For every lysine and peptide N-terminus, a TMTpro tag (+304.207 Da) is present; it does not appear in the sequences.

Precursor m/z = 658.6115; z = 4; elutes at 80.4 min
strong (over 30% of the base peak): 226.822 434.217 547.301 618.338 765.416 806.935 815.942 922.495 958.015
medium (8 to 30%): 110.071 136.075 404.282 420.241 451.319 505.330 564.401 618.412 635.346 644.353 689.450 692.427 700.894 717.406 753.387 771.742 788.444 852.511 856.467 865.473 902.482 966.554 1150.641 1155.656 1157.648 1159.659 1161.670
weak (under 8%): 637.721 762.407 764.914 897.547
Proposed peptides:
1) VTLAYNPSHLETVNAVALGMAR - 99%
Modified residues: only the fixed ones; Formula: C110[13C]7H192N30[15N]2O34S; Theoretical neutral mass: 2630.4175 Da; Explained intensity: 75%; Backbone bonds with an ion: 17 of 21; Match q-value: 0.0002; Source protein: oxoglutarate dehydrogenase (succinyl-transferring) (sucA, Q6MJP2); Position in protein: 278-299; Taxon: Bdellovibrio bacteriovorus
Interpreted peaks:
110.071  H immonium
136.075  Y immonium
404.282  b1
434.217  y4
505.330  b2
547.301  y5
618.338  y6
618.412  b3
635.346  b9-H2O 2+
644.353  b9 2+
689.450  b4
700.894  b10 2+
717.406  y7
765.416  b11 2+
788.444  y8
806.935  b12-H2O 2+
815.942  b12 2+
852.511  b5
856.467  b13-H2O 2+
865.473  b13 2+
902.482  y9
922.495  b14 2+
958.015  b15 2+
966.554  b6
1150.641  b8

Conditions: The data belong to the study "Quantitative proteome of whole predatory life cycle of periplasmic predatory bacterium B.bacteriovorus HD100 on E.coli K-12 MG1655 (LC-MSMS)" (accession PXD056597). The sample was taken from Bdellovibrio bacteriovorus HD100. The sample: strain: HD100 and K-12 MG1655; material: cell pellet; genotype: wild type; medium: Ca/HEPES buffer. Digested with trypsin. MS used: Orbitrap Fusion Lumos.